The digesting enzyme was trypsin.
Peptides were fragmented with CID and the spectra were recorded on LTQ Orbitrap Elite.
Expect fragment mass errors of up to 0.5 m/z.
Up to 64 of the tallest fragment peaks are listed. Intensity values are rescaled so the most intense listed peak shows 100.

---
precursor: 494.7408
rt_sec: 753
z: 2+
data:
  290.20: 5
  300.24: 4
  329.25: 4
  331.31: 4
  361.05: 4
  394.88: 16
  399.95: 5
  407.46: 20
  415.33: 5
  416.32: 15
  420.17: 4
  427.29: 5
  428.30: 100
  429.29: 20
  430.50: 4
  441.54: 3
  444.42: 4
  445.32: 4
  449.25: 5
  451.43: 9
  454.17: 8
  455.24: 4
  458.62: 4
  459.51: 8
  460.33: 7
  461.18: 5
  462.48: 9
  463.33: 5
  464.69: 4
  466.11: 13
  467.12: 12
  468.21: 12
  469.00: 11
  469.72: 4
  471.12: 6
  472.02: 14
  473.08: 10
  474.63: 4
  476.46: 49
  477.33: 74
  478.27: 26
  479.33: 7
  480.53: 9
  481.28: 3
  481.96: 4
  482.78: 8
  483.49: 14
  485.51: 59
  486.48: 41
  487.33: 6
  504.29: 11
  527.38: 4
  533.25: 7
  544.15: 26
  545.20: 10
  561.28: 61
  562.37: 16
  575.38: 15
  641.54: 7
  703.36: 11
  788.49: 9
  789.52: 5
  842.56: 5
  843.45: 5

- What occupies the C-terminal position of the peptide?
  Residue: lysine (K).

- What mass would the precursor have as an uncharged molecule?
  Evaluating 2 × (m/z − 1.00728) gives 987.467 Da.

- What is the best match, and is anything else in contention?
  AEM(ox)NVPPSK (secure, 99%)

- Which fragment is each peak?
  y3	331.31
y7++	394.88
y4	428.30
y4 isotope	429.29
precursor-H2O++	485.51
y5	527.38
b5-NH3	544.15
b5-NH3 isotope	545.20
b5	561.28
b5 isotope	562.37
y7	788.49
y7 isotope	789.52

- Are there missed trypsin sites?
  None present.

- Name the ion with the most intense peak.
  m/z 428.30, ion y4, the last 4 residues (PPSK), charge 1+.

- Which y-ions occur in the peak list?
  y3, y4, y5 and y7.

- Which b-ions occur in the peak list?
  b5.